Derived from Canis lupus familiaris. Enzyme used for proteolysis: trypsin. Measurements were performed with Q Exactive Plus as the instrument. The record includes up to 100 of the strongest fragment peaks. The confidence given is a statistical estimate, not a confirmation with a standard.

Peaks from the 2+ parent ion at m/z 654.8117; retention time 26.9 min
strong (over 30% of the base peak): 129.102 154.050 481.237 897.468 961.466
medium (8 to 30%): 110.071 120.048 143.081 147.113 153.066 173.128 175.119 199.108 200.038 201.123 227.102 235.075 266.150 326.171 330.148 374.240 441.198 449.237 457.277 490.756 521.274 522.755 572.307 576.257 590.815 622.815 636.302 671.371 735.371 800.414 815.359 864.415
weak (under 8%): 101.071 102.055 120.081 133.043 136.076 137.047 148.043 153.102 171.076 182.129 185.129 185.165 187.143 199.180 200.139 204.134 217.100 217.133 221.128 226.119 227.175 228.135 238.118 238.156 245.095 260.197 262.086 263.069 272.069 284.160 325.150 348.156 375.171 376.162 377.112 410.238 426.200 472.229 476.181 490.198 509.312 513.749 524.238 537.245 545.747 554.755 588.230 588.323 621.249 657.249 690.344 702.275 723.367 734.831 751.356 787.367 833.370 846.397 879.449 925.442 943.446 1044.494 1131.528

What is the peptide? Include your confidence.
{"ISM(+15.99)PEVDM(+15.99)NLK": "firm, 99%"}

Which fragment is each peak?
147.11 (y1 +K) | 260.20 (y2 +L) | 374.24 (y3 +N) | 521.27 (y4 +M(+15.99)) | 636.30 (y5 +D) | 735.37 (y6 +V) | 864.42 (y7 +E) | 961.47 (y8 +P) | 481.24 (y8++) | 554.76 (y9++ +M(+15.99)) | 201.12 (b2 +IS) | 348.16 (b3 +M(+15.99)) | 129.10 (y1-H2O) | 457.28 (y4-CH4SO) | 572.31 (y5-CH4SO) | 671.37 (y6-CH4SO) | 800.41 (y7-CH4SO) | 846.40 (y7-H2O) | 897.47 (y8-CH4SO) | 449.24 (y8-CH4SO++) | 472.23 (y8-H2O++) | 522.76 (y9-CH4SO++) | 545.75 (y9-H2O++) | 1131.53 (y10-CH4SO) | 284.16 (b3-CH4SO) | 330.15 (b3-H2O) | 173.13 (a2) | 622.82 (prec-CH4SO++) | 326.17 (int(PEV)) | 375.17 (int(M(+15.99)NL)) | 377.11 (int(DM(+15.99)N)) | 441.20 (int(PEVD)) | 476.18 (int(VDM(+15.99)N)) | 490.20 (int(DM(+15.99)NL)) | 588.23 (int(PEVDM(+15.99))) | 702.28 (int(PEVDM(+15.99)N)) | 102.06 (Imm-E)

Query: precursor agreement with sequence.
The error is -1.0 ppm relative to the theoretical m/z of 654.8123.

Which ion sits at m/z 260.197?
Assignment for m/z 260.197: y2, i.e. the last 2 residues (LK), charge 1+.

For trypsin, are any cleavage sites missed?
No.

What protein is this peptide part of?
AHNAK nucleoprotein (AHNAK, A0A8C0MJ24), residues 4379 to 4389.